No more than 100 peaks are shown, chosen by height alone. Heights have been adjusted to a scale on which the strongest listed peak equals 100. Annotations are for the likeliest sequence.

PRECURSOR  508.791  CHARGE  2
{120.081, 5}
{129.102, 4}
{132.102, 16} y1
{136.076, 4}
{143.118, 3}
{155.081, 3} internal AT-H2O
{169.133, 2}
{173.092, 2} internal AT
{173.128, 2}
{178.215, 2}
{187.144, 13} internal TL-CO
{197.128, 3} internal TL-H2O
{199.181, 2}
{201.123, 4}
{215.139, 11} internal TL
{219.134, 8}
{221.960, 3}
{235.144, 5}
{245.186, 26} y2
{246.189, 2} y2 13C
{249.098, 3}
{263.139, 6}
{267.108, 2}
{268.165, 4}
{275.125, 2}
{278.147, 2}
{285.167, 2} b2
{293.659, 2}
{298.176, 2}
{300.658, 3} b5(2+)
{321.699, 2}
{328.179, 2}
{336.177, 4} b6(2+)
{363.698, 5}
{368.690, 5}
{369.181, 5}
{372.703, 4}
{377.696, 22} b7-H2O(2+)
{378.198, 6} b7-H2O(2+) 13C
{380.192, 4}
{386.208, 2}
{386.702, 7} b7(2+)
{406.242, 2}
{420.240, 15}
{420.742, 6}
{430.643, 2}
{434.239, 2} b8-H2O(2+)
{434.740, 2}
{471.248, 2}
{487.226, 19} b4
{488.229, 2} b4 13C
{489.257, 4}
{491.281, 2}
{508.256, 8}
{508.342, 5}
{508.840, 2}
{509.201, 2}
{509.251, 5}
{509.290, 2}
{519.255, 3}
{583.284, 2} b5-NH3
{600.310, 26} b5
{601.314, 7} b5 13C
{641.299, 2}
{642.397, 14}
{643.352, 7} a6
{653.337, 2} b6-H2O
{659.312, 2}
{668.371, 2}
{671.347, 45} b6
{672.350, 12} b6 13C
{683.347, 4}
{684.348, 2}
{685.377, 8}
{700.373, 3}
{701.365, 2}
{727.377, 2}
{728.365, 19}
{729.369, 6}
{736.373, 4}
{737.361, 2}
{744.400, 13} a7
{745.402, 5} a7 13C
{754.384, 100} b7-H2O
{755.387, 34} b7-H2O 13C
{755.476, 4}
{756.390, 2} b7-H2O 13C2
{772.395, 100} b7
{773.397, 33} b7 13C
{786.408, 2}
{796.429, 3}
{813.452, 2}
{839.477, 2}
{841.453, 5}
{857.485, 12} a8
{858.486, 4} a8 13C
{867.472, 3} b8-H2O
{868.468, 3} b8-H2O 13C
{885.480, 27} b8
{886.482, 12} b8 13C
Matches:
1. QRSDIATLL, 99%
Chemical formula: C43H77N13O15
Cleavages seen: 6 of 8
Source protein: Ubiquitin carboxyl-terminal hydrolase 15 (USP15, Q9Y4E8)

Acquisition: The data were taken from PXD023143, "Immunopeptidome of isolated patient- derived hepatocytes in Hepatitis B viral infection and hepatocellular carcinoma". The biological material was derived from Homo sapiens. Recorded for this sample: extract: HLA-I bound peptides (immunoprecipitation). The peptides under study were measured in the absence of a protease digestion step. Fragmentation by HCD; spectra measured on Orbitrap Fusion Lumos.